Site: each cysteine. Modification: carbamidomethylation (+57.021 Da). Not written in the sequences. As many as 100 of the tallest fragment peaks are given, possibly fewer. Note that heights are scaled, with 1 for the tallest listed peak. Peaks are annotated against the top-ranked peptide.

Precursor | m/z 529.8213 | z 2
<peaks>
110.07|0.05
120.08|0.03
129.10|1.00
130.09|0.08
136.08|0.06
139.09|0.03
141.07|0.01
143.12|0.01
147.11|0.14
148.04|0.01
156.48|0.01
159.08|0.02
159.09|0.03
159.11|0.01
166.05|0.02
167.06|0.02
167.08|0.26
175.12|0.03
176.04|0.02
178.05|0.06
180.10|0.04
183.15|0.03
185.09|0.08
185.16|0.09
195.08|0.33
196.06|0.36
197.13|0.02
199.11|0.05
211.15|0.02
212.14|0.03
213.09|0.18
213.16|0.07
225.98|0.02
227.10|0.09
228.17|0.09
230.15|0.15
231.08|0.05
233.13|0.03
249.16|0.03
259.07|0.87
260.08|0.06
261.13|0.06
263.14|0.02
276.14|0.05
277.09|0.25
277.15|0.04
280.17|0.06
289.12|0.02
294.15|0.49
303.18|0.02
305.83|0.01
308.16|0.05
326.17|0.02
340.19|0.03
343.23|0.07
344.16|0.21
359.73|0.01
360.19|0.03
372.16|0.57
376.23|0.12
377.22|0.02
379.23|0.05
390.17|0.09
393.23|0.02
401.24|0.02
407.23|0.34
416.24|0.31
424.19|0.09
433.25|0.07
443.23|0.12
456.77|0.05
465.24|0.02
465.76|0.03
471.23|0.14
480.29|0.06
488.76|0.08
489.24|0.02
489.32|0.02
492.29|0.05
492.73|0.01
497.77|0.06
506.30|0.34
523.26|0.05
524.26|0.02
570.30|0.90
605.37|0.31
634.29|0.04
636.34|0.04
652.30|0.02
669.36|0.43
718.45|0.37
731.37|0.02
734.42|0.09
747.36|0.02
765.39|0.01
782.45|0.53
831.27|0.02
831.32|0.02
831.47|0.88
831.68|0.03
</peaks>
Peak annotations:
ion	m/z
imm(F)	120.08
y1	175.12
b2-NH3	211.15
b2	228.17
y3	393.23
y7-H2O++	407.23
y7++	416.24
y8++	480.29
y4	492.29
y5	605.37
y6	734.42
y7	831.47
Candidate peptides:
* VKPEIVAFR, probability 99%
Calculated mass: 1057.6284 Da; Error: -0.3 ppm; Share of listed intensity explained: 18%; Bond coverage: 7 of 8; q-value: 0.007
Probably co-isolated: EM(+15.99)LVYIM(+15.99)K [z=2] - y1 147.11, b2 277.09, y2 294.15, b3 390.17, b4 489.24, y4 570.30, b5 652.30, y5 669.36, b6 765.39, y6 782.45

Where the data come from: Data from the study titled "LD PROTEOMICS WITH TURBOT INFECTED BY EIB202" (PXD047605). Species sampled: Scophthalmus maximus. Sample conditions: material: liver lipid droplets; time: 48 hours post-injection; treatment: PBS injection (control). Digestion protease: trypsin. The peptide ions were fragmented by HCD; the mass spectrometer was Q Exactive HF.